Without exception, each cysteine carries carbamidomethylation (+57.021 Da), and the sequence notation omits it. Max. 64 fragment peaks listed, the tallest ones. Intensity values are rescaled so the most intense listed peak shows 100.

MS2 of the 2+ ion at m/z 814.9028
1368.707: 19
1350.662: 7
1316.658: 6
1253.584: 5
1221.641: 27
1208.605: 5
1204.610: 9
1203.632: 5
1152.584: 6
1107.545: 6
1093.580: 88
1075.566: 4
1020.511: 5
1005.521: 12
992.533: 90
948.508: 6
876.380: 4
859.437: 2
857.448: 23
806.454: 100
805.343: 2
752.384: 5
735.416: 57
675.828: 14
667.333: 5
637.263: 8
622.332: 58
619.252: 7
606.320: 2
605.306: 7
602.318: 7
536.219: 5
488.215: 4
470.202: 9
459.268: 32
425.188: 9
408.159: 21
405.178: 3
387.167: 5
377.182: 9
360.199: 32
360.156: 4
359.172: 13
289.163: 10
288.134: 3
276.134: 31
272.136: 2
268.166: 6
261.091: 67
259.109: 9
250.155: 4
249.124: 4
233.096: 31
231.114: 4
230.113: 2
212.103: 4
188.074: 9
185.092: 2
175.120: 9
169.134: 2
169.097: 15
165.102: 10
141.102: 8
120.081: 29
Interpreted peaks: imm F = 120.08 | y1 = 175.12 | QT-H2O internal = 212.10 | QT internal = 230.11 | a2 = 233.10 | b2 = 261.09 | y2-NH3 = 272.14 | FQ internal = 276.13 | TW internal = 288.13 | y2 = 289.16 | TWA internal = 359.17 | y3 = 360.20 | FQT internal = 377.18 | EFQ-H2O internal = 387.17 | EFQ internal = 405.18 | b3 = 408.16 | y4 = 459.27 | b4 = 536.22 | y10-H2O++ = 602.32 | y5-NH3 = 605.31 | b5-H2O = 619.25 | y5 = 622.33 | b5 = 637.26 | y6 = 735.42 | b6-H2O = 805.34 | y7 = 806.45 | b7-H2O = 876.38 | y8 = 992.53 | y9-H2O = 1075.57 | y9 = 1093.58 | y10-H2O = 1203.63 | y10-NH3 = 1204.61 | y10 = 1221.64 | y11 = 1368.71
Plausible peptides: {"MEFQTWALYVANR": "very high, 99%"}
PTMs: none | Theoretical neutral mass: 1627.7817 Da | Share of listed intensity explained: 79% | Bonds covered: 11 of 12 | Protein's organism: Homo sapiens

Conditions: This sample is of Homo sapiens origin. Proteins were proteolysed with trypsin. Fragmentation type: HCD.